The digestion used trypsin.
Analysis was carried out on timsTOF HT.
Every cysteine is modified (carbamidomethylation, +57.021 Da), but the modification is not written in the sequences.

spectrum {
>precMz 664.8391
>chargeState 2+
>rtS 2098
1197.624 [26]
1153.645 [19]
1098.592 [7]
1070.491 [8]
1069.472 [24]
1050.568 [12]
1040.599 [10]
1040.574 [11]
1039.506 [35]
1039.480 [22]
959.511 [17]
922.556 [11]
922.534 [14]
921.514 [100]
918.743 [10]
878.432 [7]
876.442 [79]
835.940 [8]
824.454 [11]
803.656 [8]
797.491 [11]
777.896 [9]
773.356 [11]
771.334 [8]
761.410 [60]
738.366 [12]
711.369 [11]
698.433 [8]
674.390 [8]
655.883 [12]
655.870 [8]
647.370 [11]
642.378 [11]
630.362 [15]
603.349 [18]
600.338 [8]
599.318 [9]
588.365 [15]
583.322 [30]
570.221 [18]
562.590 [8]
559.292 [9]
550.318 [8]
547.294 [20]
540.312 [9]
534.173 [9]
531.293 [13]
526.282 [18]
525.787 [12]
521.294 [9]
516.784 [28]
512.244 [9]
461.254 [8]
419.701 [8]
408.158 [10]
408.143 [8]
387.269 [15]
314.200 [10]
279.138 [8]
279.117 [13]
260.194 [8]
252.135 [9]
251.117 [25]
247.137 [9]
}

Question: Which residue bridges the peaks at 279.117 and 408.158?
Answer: Measured gap 129.041 versus residue mass 129.043: a match to glutamate (E).

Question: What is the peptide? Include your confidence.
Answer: MFEPIQHADIK
Reliability: very strong, 99%

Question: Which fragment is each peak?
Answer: 260.194: y_2+, 583.322: y_5+, 711.369: y_6+, 824.454: y_7+, 921.514: y_8+, 461.254: y_8++, 1050.568: y_9+, 525.787: y_9++, 1197.624: y_10+, 599.318: y_10++, 279.117: b_2+, 408.158: b_3+, 1069.472: b_9+, 516.784: y_9-H2O++, 251.117: a_2+, 547.294: int PIQHA

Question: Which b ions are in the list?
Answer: b2, b3 and b9.

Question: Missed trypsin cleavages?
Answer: Zero.